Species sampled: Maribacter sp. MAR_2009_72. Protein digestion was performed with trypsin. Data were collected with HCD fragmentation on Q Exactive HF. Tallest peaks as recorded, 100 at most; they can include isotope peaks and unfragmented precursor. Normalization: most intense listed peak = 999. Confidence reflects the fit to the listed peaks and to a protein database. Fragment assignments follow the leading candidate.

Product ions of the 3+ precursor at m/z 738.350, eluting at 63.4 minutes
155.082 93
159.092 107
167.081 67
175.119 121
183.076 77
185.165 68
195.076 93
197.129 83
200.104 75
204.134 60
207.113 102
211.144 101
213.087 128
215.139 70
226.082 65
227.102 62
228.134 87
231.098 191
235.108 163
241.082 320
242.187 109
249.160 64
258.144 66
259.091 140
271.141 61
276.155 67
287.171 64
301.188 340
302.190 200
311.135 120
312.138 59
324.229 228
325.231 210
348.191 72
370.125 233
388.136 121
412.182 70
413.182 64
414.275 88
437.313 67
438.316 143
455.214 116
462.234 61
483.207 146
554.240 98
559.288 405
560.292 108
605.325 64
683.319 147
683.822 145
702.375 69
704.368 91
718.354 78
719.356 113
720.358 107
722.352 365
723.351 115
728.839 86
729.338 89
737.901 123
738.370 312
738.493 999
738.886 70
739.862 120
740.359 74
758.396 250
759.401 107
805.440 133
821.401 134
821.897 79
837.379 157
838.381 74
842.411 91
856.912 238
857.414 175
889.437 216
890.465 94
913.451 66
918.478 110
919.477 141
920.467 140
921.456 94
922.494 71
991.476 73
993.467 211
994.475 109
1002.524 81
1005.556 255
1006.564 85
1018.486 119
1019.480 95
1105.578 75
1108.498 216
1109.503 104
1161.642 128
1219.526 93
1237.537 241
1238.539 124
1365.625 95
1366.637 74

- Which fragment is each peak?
  559.288 y4, 722.352 y5, 241.082 b2-H2O, 1237.537 y10, 856.912 y14^2, 370.125 b3-H2O, 1108.498 y9, 993.467 y8, 231.098 a2, 857.414 y14^2+i, 837.379 y6, 683.319 y11^2, 483.207 b4-H2O, 683.822 y11^2+i, 259.091 b2, 821.401 y13^2, 1238.539 y10+i, 388.136 b3, 723.351 y5+i, 994.475 y8+i, 560.292 y4+i, 159.092 imm(W), 1109.503 y9+i, 554.240 b5-H2O, 1365.625 y11, 1219.526 y10-H2O, 821.897 y13^2+i, 838.381 y6+i, 1366.637 y11+i, 348.191 internal IAY, 276.155 y2, 258.144 y2-H2O, 913.451 y15^2, 413.182 internal PWE, 462.234 y3, 271.141 y4-H2O^2

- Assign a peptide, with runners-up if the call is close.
  EEEIAYLKEN(deam)GVDYPWEK, almost certain